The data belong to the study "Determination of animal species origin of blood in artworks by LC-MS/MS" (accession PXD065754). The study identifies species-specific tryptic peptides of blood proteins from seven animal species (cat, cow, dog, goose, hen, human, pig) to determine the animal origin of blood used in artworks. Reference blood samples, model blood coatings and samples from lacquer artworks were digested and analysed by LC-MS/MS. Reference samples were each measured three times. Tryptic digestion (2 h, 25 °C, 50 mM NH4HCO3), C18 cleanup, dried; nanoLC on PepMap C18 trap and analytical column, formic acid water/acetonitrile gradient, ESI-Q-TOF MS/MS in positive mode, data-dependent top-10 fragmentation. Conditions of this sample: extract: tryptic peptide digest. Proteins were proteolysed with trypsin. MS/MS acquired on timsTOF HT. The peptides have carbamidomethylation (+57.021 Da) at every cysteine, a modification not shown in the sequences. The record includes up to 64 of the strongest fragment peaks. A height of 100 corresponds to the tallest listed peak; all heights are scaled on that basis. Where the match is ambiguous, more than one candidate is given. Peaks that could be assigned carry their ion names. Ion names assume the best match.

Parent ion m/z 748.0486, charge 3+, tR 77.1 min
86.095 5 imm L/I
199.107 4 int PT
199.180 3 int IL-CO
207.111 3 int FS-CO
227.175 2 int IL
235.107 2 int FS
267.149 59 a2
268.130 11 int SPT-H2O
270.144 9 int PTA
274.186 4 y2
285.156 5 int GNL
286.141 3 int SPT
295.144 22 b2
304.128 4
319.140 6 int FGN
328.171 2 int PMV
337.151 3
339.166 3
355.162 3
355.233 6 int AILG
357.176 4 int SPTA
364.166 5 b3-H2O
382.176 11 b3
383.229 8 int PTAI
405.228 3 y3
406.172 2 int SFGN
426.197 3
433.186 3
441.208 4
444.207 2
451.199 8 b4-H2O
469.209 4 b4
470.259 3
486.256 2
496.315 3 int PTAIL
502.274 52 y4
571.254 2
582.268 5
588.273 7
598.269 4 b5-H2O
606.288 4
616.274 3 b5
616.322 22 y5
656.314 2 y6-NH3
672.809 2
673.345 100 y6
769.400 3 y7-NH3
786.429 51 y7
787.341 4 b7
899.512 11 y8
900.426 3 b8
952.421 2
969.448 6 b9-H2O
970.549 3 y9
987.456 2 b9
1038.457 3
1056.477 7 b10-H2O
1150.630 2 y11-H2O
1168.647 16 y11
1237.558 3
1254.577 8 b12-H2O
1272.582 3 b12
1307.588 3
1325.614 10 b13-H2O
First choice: FFSSFGNLSSPTAILGNPMVR (confident)
Monoisotopic mass: 2241.1252 Da
Precursor mass error: -0.6 ppm
Share of listed intensity explained: 90%
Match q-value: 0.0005
Measured neutral mass: 2241.124 Da